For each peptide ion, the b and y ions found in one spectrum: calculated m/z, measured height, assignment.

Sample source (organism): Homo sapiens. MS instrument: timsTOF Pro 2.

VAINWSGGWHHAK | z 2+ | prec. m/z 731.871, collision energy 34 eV
mass 1065.501 relInt 100 annotation y9
mass 879.422 relInt 99 annotation y8
mass 1292.628 relInt 67 annotation y11
mass 584.319 relInt 62 annotation b5
mass 735.369 relInt 60 annotation y6
mass 671.351 relInt 56 annotation b6
mass 792.390 relInt 45 annotation y7
mass 492.268 relInt 44 annotation y4
mass 1363.665 relInt 39 annotation y12
mass 1179.544 relInt 22 annotation y10

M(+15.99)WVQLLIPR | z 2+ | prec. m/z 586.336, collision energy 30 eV
mass 838.551 relInt 100 annotation y7
mass 433.190 relInt 99 annotation b3
mass 498.340 relInt 92 annotation y4
mass 561.249 relInt 76 annotation b4
mass 787.417 relInt 75 annotation b6
mass 334.122 relInt 61 annotation b2
mass 739.482 relInt 58 annotation y6

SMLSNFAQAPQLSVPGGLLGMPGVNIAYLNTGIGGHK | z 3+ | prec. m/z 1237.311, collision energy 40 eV
mass 956.509 relInt 100 annotation y19++
mass 1380.747 relInt 53 annotation y28++
mass 1118.599 relInt 49 annotation y23++
mass 1357.722 relInt 48 annotation y13
mass 680.307 relInt 36 annotation b6
mass 805.936 relInt 36 annotation y16++
mass 1474.736 relInt 33 annotation b14
mass 1059.558 relInt 28 annotation y10
mass 879.403 relInt 26 annotation b8
mass 950.440 relInt 23 annotation b9
mass 783.411 relInt 12 annotation y8